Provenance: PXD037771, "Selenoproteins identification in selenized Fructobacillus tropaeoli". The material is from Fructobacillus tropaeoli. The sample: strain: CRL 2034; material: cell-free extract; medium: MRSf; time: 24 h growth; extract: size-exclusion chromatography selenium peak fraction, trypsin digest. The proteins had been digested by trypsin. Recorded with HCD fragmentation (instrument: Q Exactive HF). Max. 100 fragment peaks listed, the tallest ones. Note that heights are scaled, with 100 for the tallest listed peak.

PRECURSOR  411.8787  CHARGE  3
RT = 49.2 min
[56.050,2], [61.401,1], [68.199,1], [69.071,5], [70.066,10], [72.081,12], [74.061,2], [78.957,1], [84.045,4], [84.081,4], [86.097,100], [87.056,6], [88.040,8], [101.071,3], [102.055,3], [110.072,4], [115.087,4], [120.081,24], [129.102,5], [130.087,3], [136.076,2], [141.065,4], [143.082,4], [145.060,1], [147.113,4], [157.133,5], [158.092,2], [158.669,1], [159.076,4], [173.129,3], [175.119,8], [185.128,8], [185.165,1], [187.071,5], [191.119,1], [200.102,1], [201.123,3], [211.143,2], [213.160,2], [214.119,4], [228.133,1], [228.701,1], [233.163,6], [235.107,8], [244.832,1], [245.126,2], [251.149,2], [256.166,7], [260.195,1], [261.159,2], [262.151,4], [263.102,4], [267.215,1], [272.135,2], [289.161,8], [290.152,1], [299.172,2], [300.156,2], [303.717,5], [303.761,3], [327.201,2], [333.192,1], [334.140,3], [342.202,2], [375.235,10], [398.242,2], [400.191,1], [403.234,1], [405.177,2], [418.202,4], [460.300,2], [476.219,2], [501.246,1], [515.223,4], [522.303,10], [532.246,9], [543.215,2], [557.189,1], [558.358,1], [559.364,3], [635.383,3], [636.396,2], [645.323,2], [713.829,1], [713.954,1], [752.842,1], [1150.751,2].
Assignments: 84.045 immonium E-H2O, 86.097 immonium L/I, 87.056 immonium N, 88.040 immonium D, 102.055 immonium E, 115.087 int. AA-CO, 120.081 immonium F, 143.082 int. AA, 157.133 a2, 158.092 y1-NH3, 175.119 y1, 185.128 b2, 214.119 int. AAA, 228.133 int. IN, 235.107 int. FD-CO, 256.166 b3, 263.102 int. FD, 272.135 y2-NH3, 289.161 y2, 290.152 int. AAF, 327.201 b4, 334.140 int. AFD, 400.191 y3-H2O, 405.177 int. AAFD, 418.202 y3, 515.223 y4-NH3, 532.246 y4, 645.323 y5
Proposed sequence: IAAAFDINENR
How sure: 99%
PTMs: none | Chemical formula: C53H84N16O18 | Monoisotopic mass: 1232.6149 Da | Error: -0.5 ppm | Explained intensity: 58% | Bonds covered: 8 of 10 | From protein: Redox-sensing transcriptional repressor Rex (rex, A0A3F3GZ95) | Location: 112-122